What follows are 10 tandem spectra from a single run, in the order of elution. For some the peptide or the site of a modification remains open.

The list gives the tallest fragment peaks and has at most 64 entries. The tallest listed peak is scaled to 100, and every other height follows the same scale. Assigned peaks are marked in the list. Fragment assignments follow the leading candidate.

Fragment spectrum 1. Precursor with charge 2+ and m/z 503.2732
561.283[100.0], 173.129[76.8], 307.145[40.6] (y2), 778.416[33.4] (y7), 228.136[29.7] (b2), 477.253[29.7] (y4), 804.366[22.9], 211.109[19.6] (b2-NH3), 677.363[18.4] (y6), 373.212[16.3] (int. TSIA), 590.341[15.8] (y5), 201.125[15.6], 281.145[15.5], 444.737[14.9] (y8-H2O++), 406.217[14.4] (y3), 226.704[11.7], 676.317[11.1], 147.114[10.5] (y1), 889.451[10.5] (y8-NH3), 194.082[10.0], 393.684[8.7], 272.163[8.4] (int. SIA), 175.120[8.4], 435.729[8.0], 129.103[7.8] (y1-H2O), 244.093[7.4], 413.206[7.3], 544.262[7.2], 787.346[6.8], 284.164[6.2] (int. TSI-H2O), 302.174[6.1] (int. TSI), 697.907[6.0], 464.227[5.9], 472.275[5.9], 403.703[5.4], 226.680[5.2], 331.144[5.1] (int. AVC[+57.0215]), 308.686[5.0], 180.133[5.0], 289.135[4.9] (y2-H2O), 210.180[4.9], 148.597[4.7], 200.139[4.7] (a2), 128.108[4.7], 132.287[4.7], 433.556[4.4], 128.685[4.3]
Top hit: VQTSIAVC[+57.0215]K [99%]

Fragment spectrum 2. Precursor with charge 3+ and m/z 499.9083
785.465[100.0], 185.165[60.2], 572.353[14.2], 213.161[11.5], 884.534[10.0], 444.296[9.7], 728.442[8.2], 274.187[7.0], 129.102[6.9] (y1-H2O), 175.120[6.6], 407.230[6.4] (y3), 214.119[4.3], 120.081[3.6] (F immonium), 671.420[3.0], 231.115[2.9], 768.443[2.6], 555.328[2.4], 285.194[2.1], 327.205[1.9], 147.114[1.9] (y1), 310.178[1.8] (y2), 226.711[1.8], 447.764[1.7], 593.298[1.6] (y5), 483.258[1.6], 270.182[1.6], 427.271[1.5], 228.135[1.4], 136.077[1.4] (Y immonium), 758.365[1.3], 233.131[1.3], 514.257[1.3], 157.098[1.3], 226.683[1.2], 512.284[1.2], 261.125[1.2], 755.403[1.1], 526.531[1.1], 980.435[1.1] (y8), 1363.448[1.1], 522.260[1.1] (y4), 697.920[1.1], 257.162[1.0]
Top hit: EFLKEEEADPYK [90%]

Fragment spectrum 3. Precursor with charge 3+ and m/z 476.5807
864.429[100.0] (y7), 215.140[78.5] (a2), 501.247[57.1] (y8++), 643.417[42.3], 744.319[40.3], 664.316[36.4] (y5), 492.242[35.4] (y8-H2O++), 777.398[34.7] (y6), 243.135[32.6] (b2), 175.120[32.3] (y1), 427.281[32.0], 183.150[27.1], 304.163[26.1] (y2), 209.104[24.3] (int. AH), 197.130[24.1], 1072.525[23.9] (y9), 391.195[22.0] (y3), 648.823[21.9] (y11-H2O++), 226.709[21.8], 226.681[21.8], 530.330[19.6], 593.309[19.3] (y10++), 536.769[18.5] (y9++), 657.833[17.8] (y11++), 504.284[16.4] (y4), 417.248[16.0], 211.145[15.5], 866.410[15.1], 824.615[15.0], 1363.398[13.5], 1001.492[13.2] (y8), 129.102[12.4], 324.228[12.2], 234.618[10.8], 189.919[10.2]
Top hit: IEIAHSLC[+57.0215]LSER [99%]

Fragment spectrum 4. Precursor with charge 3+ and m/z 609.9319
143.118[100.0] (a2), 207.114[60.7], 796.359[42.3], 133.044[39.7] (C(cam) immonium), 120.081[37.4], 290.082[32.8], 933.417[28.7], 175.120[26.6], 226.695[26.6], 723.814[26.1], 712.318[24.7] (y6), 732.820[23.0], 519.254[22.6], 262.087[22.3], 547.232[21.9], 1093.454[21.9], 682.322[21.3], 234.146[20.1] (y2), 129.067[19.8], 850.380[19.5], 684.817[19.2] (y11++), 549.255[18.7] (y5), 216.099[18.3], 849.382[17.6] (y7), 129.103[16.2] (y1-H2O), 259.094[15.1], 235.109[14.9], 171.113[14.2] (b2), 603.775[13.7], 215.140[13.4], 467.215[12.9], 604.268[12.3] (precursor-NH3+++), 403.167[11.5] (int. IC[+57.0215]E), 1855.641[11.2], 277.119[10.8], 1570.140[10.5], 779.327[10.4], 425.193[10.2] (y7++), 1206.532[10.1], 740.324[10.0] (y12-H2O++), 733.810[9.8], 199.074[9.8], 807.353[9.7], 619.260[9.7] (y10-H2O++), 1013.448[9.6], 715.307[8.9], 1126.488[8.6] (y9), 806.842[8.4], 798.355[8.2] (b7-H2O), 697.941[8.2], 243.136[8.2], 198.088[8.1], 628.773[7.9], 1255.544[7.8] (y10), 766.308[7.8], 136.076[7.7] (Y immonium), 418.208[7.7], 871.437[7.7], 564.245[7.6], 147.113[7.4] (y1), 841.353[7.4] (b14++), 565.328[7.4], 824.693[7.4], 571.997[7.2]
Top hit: GIC[+57.0215]ELENYHYGEESK [99%]
Likely interfering peptide: GASFEELC[+57.0215]HNYTQDR [z=3] - b2 129.07, y1 175.12, b3 216.10, y3 418.21, y4 519.25, y5 682.32, y6 796.36, y8 1093.45

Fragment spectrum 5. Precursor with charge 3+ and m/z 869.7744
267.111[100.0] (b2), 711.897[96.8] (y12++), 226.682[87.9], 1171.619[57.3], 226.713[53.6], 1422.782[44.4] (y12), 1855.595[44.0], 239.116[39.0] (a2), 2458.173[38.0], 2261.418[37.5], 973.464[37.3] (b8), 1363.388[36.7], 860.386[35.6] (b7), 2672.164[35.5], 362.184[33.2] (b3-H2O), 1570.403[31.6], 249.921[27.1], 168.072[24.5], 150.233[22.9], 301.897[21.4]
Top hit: HELSTEYIPDPERVFYTGQVVK [60%]

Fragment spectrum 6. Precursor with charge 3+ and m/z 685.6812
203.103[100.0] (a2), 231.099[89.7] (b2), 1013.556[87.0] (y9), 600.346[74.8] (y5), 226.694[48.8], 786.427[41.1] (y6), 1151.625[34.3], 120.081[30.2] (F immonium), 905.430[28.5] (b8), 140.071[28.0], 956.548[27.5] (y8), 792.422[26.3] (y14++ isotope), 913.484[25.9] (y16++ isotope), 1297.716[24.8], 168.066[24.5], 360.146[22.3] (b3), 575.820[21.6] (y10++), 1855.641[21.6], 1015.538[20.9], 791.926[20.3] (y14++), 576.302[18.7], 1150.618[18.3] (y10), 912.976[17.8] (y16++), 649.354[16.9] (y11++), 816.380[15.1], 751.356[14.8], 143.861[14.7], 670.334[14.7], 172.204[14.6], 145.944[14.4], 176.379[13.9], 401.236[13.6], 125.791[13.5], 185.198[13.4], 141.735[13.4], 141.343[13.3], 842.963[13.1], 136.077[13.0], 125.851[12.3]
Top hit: TEEIDAVFHGAVWPQISR [90%]

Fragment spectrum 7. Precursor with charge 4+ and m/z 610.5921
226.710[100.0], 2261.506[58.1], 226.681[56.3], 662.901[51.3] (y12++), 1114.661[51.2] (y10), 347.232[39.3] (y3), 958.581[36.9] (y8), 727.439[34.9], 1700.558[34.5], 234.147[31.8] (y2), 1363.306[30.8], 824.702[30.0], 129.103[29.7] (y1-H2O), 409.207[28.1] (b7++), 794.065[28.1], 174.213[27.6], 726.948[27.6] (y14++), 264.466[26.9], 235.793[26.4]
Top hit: NSLKDC[+57.0215]VAVAGPLGVTHFLILSK [60%]

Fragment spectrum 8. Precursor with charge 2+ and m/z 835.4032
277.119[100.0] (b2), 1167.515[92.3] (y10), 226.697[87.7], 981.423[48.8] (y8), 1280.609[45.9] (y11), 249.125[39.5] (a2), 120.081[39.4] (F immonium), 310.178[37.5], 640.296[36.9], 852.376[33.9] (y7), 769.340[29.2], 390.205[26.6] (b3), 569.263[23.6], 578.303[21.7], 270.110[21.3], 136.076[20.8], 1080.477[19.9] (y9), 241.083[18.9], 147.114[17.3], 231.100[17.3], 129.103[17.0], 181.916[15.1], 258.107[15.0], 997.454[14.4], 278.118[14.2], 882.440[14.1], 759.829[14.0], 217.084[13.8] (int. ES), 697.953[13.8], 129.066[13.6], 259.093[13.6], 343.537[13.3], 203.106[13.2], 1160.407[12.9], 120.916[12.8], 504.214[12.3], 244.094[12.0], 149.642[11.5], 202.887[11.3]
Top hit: FEILSVESLC[+57.0215]EGMR [90%]

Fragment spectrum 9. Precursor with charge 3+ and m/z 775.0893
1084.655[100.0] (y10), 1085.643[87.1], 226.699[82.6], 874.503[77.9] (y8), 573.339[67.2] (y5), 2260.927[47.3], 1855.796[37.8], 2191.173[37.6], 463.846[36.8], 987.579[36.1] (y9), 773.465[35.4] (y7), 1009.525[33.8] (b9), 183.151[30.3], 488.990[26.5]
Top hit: LC[+57.0215]LHVADLSMVPITSLPSTLR [90%]

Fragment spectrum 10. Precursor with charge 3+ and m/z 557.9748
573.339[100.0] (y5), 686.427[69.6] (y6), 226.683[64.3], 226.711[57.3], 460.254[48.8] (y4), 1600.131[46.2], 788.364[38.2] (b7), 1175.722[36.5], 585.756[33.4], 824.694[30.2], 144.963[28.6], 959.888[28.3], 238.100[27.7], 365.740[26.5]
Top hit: TQGLLC[+57.0215]DVVILVEGR [90%]

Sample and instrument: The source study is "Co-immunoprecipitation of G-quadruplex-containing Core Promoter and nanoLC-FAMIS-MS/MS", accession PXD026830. Taxonomy: Homo sapiens. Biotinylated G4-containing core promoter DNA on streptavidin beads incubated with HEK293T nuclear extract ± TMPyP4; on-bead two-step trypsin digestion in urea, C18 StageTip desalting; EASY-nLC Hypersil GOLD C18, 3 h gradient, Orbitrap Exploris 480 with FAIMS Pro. Sample details: strain: HEK293T; material: nuclear extract; extract: pull-down with biotinylated G4-containing core promoter DNA; treatment: vehicle (DMSO). The protease used was trypsin. Precursors were fragmented using HCD; instrument: Orbitrap Exploris 480.